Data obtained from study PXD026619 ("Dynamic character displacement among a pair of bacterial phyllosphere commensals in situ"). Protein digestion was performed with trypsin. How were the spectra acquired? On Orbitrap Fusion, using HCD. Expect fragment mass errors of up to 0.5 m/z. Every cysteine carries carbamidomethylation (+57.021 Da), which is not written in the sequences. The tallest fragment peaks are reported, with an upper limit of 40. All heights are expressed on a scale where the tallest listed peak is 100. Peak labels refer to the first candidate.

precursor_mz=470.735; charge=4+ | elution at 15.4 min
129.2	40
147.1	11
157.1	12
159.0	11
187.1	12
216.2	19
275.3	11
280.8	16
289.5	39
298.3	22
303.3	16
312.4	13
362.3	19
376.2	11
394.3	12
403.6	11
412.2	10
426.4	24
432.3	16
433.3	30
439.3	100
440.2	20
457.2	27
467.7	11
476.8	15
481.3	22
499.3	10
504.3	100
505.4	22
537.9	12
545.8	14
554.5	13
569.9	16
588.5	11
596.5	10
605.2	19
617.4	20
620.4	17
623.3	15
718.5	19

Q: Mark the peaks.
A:
  129.2 y1-H2O
  147.1 y1
  159.0 a2
  187.1 b2
  275.3 y2
  362.3 y3
  433.3 y4
  439.3 b4-H2O
  457.2 b4
  476.8 y9^2
  499.3 b10-H2O^2
  504.3 y5
  505.4 y5+i
  569.9 y11^2
  617.4 y6
  620.4 y12^2
  623.3 b6-H2O or b12-H2O^2
  718.5 y7

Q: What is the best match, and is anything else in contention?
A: EGRNPSTGESM[Oxidation]TIAASKK (prob. 0.99)

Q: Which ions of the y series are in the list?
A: y1, y2, y3, y4, y5, y6, y7, y9, y11 and y12.

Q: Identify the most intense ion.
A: The peak at m/z 439.3 comes from b4-H2O, that is, the first 4 residues (EGRN), charge 1+ after loss of water.

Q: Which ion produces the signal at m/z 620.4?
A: That's y12^2 at m/z 620.4, in other words the last 12 residues (TGESMTIAASKK), charge 2+.

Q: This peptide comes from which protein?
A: HU family DNA-binding protein (HKX05_16485, A0A7Y7URV5, Sphingomonas sanguinis), residues 59 to 76.